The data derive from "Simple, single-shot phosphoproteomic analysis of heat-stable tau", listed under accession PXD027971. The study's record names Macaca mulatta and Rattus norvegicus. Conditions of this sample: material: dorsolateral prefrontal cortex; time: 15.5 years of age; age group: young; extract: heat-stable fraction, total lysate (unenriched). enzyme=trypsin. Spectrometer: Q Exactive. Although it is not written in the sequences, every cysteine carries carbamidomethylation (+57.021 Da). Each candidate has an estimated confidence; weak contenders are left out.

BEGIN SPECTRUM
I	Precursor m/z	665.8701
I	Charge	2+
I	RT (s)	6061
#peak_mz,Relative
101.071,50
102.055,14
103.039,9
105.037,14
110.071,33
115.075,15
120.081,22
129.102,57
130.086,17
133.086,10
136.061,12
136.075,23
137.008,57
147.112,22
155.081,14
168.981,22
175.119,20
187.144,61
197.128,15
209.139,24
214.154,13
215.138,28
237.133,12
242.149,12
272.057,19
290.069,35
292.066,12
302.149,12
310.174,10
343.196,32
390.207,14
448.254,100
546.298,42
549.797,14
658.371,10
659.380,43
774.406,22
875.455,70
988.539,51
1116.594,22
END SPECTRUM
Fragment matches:
- 175.119: y1 +R
- 390.207: y4 +SGA
- 546.298: y6 +GV
- 659.380: y7 +L
- 774.406: y8 +D
- 875.455: y9 +T
- 988.539: y10 +I
- 1116.594: y11 +Q
- 215.138: b2 +TL
- 343.196: b3 +Q
- 549.797: y11-H2O^2
- 197.128: b2-H2O
- 187.144: a2
- 214.154: int LQ-CO
- 242.149: int LQ
- 101.071: Imm-Q
First choice: TLQITDLGVSGAR
ID confidence: confident
Modified residues: none | Intensity explained: 47% | Backbone bonds with an ion: 8 of 12 | Precursor neutral mass: 1329.726 Da | Stretches of unproven order: T1-L2, G8-V9, S10-A12